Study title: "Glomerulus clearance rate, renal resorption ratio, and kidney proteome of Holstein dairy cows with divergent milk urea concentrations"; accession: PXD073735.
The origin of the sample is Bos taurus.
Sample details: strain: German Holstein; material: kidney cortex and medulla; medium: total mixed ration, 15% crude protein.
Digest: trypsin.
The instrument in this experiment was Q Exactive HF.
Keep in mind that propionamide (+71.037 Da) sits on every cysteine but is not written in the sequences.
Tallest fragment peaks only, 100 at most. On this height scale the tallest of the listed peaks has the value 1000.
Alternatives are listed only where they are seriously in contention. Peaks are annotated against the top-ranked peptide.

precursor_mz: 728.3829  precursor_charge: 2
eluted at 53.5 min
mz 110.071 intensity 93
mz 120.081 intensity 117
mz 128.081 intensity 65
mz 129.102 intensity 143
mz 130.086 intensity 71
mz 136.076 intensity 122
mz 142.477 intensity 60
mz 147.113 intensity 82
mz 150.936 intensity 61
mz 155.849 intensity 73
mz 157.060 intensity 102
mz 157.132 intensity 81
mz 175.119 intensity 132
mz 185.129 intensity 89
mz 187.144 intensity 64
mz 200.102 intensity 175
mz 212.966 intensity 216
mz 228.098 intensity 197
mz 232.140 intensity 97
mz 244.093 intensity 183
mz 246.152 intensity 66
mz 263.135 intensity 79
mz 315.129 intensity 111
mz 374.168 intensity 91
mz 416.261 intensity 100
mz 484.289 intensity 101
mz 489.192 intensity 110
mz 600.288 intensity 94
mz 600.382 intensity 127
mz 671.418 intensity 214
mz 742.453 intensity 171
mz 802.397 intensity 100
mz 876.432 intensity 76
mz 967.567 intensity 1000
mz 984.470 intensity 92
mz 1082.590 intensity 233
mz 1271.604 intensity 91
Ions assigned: 175.12 = y1 +R | 232.14 = y2 +G | 416.26 = y4 +AL | 600.38 = y6 +LA | 671.42 = y7 +A | 742.45 = y8 +A | 967.57 = y10 +PQ | 484.29 = y10++ | 1082.59 = y11 +D | 374.17 = b4 | 489.19 = b5 +D | 157.06 = b2-H2O | 228.10 = b3-H2O | 157.13 = AL-CO internal | 185.13 = AL internal | 200.10 = AQ internal | 244.09 = QD internal | 315.13 = AQD internal
Possible peptides:
1. SSAQDPQAALAALGR | 0.99
Precursor mass error: +2.4 ppm
Matched intensity: 65%
Backbone bonds with an ion: 8 of 14
Source protein: Valine--tRNA ligase (VARS1, E1BLV6)
Organism: Bos taurus
Observed mass: 1454.751 Da
Residues whose order the peaks leave open: S1-Q4, P6-Q7, L10-A11, A12-L13